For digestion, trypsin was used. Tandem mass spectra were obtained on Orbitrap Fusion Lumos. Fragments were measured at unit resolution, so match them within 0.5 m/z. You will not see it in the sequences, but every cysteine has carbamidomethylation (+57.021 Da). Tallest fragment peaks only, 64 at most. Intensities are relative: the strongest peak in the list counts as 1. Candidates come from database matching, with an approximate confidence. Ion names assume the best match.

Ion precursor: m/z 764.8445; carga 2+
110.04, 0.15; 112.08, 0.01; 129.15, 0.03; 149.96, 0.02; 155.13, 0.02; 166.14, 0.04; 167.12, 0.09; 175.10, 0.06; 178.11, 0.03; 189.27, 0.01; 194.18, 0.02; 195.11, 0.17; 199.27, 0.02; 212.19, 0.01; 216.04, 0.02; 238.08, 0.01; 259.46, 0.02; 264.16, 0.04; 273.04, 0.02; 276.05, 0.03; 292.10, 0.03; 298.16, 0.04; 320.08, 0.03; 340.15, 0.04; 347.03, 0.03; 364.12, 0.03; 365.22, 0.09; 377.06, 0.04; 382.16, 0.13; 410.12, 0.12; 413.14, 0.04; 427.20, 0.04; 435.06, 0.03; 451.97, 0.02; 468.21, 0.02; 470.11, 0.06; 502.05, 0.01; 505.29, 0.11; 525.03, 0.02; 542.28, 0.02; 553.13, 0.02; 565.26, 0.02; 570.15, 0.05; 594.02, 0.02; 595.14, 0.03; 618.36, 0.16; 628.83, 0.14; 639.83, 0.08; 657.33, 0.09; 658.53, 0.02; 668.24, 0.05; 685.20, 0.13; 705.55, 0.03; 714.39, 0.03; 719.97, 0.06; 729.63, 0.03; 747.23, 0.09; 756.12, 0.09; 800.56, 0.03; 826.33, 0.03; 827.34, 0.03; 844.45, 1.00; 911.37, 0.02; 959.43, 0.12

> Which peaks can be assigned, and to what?
imm H at 110.04, y1 at 175.10, b2 at 216.04, b3 at 273.04, y2 at 276.05, y6-18^2+ at 365.22, y3 at 377.06, a4 at 382.16, b4 at 410.12, y4 at 505.29, b5-17 at 553.13, b5 at 570.15, y5 at 618.36, y10^2+ at 628.83, y11^2+ at 657.33, b6-17 at 668.24, b6 at 685.20, y12^2+ at 714.39, y6 at 747.23, p-18^2+ at 756.12, y7-18 at 826.33, y7-17 at 827.34, y7 at 844.45, b8 at 911.37, y8 at 959.43

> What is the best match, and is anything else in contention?
TNGHCDPEIQTTR (almost certain, 99%)

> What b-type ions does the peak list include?
b2, b3, b4, b5, b6 and b8.

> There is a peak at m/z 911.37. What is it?
That's b8 at m/z 911.37, in other words the first 8 residues (TNGHCDPE), charge 1+.

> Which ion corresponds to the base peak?
The peak at m/z 844.45 comes from y7, that is, the last 7 residues (PEIQTTR), charge 1+.

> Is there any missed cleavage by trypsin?
No.